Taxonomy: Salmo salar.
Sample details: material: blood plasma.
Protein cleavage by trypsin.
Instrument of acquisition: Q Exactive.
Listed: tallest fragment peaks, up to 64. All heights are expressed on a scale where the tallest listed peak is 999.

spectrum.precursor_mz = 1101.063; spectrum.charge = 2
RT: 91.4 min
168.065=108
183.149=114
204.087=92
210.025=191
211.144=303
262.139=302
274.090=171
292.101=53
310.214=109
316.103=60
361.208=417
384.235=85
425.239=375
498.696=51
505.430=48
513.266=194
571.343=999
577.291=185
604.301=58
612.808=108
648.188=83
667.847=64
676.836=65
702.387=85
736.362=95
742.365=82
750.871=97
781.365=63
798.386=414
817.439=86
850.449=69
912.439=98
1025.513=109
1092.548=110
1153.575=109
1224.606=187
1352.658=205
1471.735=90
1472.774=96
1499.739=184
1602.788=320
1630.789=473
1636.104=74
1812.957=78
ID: QVRPMADNLQAQFMPLVDK
Certainty: 0.99
Mods: none
Calculated mass: 2200.1133 Da
Share of listed intensity explained: 80%
Bonds covered: 11 of 18
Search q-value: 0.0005
Organism: Salmo salar
Peak assignments: 571.343 y5, 1630.789 b14, 361.208 y3, 798.386 b7, 425.239 internal PLVD, 1602.788 a14, 211.144 internal PL, 262.139 y2, 1352.658 b12, 513.266 b9++, 1224.606 b11, 577.291 b10++, 1499.739 b13, 183.149 internal PL-CO, 1092.548 prec-NH3++, 1025.513 b9, 1153.575 b10, 310.214 internal PLV, 612.808 b11++, 912.439 b8, 750.871 y13-H2O++, 1471.735 a13, 384.235 b3, 702.387 y6, 676.836 b12++, 667.847 b12-H2O++, 781.365 b7-NH3, 604.301 b11-NH3++